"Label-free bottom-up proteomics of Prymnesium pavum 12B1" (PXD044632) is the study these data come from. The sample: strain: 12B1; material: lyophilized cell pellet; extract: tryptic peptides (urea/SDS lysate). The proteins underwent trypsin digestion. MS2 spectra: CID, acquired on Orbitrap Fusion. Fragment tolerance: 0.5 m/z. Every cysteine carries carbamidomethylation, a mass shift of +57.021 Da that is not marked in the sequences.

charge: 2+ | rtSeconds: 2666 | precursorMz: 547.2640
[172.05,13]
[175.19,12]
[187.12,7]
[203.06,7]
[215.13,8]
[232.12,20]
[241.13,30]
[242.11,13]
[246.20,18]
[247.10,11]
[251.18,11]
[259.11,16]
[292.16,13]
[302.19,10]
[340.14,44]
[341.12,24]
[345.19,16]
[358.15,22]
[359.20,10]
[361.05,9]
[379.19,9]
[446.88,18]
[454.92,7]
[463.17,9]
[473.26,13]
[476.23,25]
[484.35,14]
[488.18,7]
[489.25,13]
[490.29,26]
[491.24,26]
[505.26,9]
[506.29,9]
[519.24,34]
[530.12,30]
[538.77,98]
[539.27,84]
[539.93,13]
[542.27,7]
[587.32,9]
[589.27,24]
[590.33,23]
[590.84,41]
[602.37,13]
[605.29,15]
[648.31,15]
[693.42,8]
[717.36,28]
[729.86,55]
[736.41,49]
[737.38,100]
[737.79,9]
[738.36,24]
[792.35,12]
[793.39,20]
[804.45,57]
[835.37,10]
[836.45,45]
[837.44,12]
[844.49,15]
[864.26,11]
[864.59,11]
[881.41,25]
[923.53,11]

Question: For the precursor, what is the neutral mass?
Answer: 1092.513 Da, calculated as (m/z − 1.00728) × 2.

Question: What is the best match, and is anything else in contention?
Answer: NGSVFVEDAR
Posterior probability: 99%

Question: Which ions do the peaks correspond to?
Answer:
b2	172.05
y1	175.19
b3-H2O	241.13
y2	246.20
b3	259.11
b4-H2O	340.14
b4	358.15
y3	361.05
b5-NH3	488.18
y4	490.29
b5	505.26
b6-NH3	587.32
y5	589.27
y6	736.41
y7	835.37

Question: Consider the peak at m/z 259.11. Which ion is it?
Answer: m/z 259.11 corresponds to b3, i.e. the first 3 residues (NGS), charge 1+.

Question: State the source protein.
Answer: K Homology domain-containing protein (AB1Y20_008701, A0AB34IT52), residues 446 to 455.

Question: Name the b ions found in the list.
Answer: b2, b3, b4 and b5.

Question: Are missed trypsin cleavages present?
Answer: The peptide contains none.